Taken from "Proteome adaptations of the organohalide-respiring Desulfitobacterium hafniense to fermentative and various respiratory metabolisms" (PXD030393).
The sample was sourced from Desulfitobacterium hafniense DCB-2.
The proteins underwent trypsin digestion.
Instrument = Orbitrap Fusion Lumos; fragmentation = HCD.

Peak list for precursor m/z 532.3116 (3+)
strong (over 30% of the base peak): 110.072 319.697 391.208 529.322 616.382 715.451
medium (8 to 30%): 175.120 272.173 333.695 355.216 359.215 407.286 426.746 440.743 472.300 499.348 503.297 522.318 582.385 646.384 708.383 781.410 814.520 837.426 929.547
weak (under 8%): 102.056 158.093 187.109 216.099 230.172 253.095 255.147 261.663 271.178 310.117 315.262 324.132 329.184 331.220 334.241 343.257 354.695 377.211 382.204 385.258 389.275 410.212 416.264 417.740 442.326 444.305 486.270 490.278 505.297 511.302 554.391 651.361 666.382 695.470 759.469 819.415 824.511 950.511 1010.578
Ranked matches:
1) (+229.16)-EIGHDVVLSQLR [99%]
Share of listed intensity explained: 63% | Backbone bonds with an ion: 10 of 11 | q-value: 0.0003 | Protein's organism: Desulfitobacterium hafniense | Observed mass: 1593.913 Da | Stretches of unproven order: Q10-L11
Peaks accounted for:
102.056: imm. E
110.072: imm. H
158.093: y1-NH3
175.120: y1
216.099: int SQ
230.172: intact tag
253.095: int HD
271.178: y2-NH3
310.117: int GHD
329.184: int LSQ
331.220: a1
333.695: b4 2+
359.215: b1
382.204: b5-H2O 2+
391.208: b5 2+
416.264: y3
440.743: b6 2+
444.305: a2
472.300: b2
486.270: y4-NH3
490.278: b7 2+
503.297: y4
529.322: b3
616.382: y5
666.382: b4
715.451: y6
781.410: b5
814.520: y7
929.547: y8